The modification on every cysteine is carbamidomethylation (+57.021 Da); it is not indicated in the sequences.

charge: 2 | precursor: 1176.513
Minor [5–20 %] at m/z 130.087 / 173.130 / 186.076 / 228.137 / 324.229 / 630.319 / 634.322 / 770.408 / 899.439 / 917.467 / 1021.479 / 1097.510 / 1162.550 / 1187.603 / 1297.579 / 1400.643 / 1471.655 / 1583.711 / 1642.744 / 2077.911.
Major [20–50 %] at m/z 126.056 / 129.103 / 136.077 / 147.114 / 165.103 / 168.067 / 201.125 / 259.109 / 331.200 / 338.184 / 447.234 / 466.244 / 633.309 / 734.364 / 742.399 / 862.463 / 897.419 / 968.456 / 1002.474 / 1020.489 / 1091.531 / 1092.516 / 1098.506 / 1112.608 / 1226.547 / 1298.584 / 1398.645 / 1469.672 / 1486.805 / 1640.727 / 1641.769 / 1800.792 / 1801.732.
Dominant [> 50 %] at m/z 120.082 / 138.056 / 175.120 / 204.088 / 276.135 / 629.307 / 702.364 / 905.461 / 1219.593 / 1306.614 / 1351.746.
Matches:
1. FQFECGNYSGAADYLYQYR [0.99]
Modifications: only the fixed ones
Backbone bonds with an ion: 16 of 18
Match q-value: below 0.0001
From protein: Eukaryotic translation initiation factor 3 subunit E (TIF3E1, Q9C5Z3)
Protein positions: 140-158
Residues the ladder does not order: F1-Q2, F3-E4
Fragment assignments:
120.082: imm F
136.077: imm Y
175.120: y1
259.109: b2-NH3
276.135: b2
338.184: y2
466.244: y3
629.307: y4
742.399: y5
905.461: y6
1002.474: y7-H2O
1020.489: y7
1091.531: y8
1162.550: y9
1219.593: y10
1306.614: y11
1469.672: y12
1583.711: y13
1640.727: y14
1800.792: y15

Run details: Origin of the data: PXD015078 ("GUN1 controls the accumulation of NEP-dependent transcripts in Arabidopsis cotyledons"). Sample: Arabidopsis thaliana. The sample: strain: Col-0; genotype: wild type; material: seedlings (cotyledons); treatment: lincomycin; time: 6 days after sowing; extract: soluble protein fraction. The proteins had been digested by trypsin. Source instrument: Q Exactive.